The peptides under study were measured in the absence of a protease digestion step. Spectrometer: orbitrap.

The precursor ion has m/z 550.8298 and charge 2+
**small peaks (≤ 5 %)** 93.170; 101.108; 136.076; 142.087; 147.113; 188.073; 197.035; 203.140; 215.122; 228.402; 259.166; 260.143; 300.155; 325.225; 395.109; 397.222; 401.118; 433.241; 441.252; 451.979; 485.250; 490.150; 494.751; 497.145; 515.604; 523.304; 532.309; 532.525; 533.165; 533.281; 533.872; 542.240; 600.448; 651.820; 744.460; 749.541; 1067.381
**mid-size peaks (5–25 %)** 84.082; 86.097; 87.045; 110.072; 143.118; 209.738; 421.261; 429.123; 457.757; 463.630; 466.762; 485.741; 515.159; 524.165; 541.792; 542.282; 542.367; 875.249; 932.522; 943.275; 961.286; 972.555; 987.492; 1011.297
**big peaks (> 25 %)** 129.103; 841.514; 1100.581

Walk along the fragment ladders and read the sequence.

The precursor has m/z 550.8298 and charge 2+, which gives a neutral mass of 1099.645 Da.

y ladder (C-terminus first), start = water + proton (19.018):
y1 147.113: +128.095 = K
y(n) 542.367: +395.254 = unidentified residues
y(n) 744.460: +202.093 = a gap that fits A + M, or C + V, or T + T (order open)
y(n) 841.514: +97.054 = P
y(n) 972.555: +131.041 = M
From the last y ion up to MH+: 128.10 = K

Combined: KMP<202.093><395.254>K. These steps give only the mass of each gap.

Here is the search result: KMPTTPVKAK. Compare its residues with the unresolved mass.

- TT: calculated 202.095, observed 202.093
- PVKA: calculated 395.253, observed 395.254
The whole peptide comes to 1099.642 Da, against 1099.645 measured.

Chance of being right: 0.99
Fragment annotation: 147.113 y1 +K, 542.367 y5, 744.460 y7 +TT, 841.514 y8 +P, 421.261 y8++, 972.555 y9 +M, 260.143 b2 +KM, 129.103 y1-H2O, 101.108 a1, 84.082 immonium K-NH3